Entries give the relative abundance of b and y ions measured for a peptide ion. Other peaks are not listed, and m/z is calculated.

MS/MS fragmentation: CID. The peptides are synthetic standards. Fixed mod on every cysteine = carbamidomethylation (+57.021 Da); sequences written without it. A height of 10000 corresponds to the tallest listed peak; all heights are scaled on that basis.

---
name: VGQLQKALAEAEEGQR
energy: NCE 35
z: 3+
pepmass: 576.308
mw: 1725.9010
data:
  - [555.319, 10000, "b11(2+)"]
  - [684.362, 7334, "b13(2+)"]
  - [618.284, 7031, "y5"]
  - [519.801, 6440, "b10(2+)"]
  - [689.321, 5898, "y6"]
  - [489.242, 5430, "y4"]
  - [360.199, 5137, "y3"]
  - [619.841, 5063, "b12(2+)"]
  - [818.364, 2859, "y7"]
  - [889.401, 2322, "y8"]
  - [526.298, 2242, "b5"]
  - [776.902, 2003, "b15(2+)"]
  - [455.279, 1824, "b9(2+)"]
  - [838.515, 1708, "b8"]
  - [909.552, 1655, "b9"]
  - [721.884, 1559, "y13(2+)"]
  - [665.341, 1317, "y12(2+)"]
  - [601.312, 1289, "y11(2+)"]
  - [445.204, 1277, "y8(2+)"]
  - [712.873, 1076, "b14(2+)"]
  - [419.761, 991, "b8(2+)"]
  - [1038.594, 974, "b10"]
  - [725.430, 872, "b7"]
  - [398.240, 867, "b4"]
  - [814.424, 861, "y15(2+)"]
  - [409.686, 748, "y7(2+)"]
  - [303.178, 728, "y2"]
  - [345.164, 696, "y6(2+)"]
  - [285.156, 682, "b3"]
  - [501.746, 635, "y9(2+)"]
  - [785.913, 572, "y14(2+)"]
  - [175.119, 427, "y1"]
  - [1109.631, 348, "b11"]
  - [654.393, 339, "b6"]
  - [363.219, 277, "b7(2+)"]
  - [309.646, 157, "y5(2+)"]
  - [1002.485, 83, "y9"]
  - [245.124, 68, "y4(2+)"]
  - [1073.522, 37, "y10"]
  - [1238.674, 15, "b12"]

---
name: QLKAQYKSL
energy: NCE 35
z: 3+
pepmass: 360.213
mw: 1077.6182
data:
  - [510.292, 10000, "y4"]
  - [419.245, 3735, "y7(2+)"]
  - [441.282, 3540, "b4"]
  - [474.269, 3445, "b8(2+)"]
  - [347.229, 2234, "y3"]
  - [475.787, 1727, "y8(2+)"]
  - [255.650, 941, "y4(2+)"]
  - [319.679, 704, "y5(2+)"]
  - [219.134, 587, "y2"]
  - [132.102, 493, "y1"]
  - [242.150, 367, "b2"]
  - [285.174, 182, "b5(2+)"]
  - [709.388, 118, "y6"]
  - [638.351, 64, "y5"]
  - [569.341, 56, "b5"]
  - [221.145, 49, "b4(2+)"]
  - [366.706, 36, "b6(2+)"]
  - [732.404, 21, "b6"]
  - [370.245, 11, "b3"]
  - [174.118, 8, "y3(2+)"]

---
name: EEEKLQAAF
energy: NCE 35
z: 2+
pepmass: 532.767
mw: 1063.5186
data:
  - [166.086, 10000, "y1"]
  - [450.227, 6836, "b8(2+)"]
  - [308.160, 6523, "y3"]
  - [237.123, 5176, "y2"]
  - [436.219, 3552, "y4"]
  - [899.447, 3140, "b8"]
  - [757.373, 1754, "b6"]
  - [677.398, 1664, "y6"]
  - [828.410, 1663, "b7"]
  - [549.303, 1615, "y5"]
  - [806.441, 1462, "y7"]
  - [516.230, 583, "b4"]
  - [259.092, 534, "b2"]
  - [629.314, 505, "b5"]
  - [414.709, 473, "b7(2+)"]
  - [468.245, 308, "y8(2+)"]
  - [388.135, 246, "b3"]
  - [339.203, 110, "y6(2+)"]
  - [315.161, 57, "b5(2+)"]
  - [935.483, 45, "y8"]
  - [379.190, 38, "b6(2+)"]